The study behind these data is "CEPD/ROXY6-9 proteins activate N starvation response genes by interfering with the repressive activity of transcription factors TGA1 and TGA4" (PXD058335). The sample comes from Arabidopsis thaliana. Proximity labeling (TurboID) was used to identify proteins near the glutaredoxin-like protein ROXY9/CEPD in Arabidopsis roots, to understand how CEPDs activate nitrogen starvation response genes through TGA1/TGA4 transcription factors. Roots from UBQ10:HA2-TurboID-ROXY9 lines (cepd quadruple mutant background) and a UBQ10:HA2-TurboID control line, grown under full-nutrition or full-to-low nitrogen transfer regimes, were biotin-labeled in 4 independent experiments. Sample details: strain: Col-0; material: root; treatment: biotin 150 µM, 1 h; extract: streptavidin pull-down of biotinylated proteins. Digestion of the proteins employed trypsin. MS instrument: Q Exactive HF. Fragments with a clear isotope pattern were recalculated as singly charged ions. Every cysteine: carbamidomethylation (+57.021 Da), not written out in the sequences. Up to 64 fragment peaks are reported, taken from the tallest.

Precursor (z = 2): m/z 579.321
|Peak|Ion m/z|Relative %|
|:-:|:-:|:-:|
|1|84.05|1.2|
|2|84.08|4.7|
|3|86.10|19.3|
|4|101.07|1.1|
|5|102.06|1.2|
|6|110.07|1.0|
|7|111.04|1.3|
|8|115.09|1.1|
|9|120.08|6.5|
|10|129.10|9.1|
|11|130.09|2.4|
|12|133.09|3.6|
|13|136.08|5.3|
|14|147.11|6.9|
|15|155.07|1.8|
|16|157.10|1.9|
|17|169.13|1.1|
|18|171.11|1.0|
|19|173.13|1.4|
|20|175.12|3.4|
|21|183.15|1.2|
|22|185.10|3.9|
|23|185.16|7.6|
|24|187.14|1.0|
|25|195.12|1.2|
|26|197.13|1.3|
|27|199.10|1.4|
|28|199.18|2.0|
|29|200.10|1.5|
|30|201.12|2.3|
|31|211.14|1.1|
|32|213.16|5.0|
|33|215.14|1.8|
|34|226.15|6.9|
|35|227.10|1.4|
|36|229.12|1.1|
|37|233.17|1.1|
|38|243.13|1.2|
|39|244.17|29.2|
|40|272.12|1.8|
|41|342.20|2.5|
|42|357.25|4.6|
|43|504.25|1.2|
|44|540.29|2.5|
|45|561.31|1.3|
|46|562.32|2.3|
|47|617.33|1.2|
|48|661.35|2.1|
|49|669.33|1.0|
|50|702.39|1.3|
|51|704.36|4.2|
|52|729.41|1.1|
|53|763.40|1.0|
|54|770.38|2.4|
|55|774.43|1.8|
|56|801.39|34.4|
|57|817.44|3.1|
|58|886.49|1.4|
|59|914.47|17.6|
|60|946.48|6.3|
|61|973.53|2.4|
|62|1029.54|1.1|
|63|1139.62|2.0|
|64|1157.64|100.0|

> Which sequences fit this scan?
1) [+27.9949]-RPLFGSDLPK, probability 0.85

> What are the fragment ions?
147.11: y1
244.17: y2
357.25: y3
763.40: y7
973.53: y9
185.10: b1
801.39: b7
914.47: b8
129.10: y1-H2O
130.09: y1-NH3
226.15: y2-H2O
669.33: b6-NH3
1157.64: p
84.08: Imm-K-NH3
86.10: Imm-L/I
120.08: Imm-F

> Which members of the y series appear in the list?
y1, y2, y3, y7 and y9.

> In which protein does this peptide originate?
Phosphoenolpyruvate carboxylase 1 (PPC1, Q9MAH0), residues 494 to 503 (shared; other genes: 1).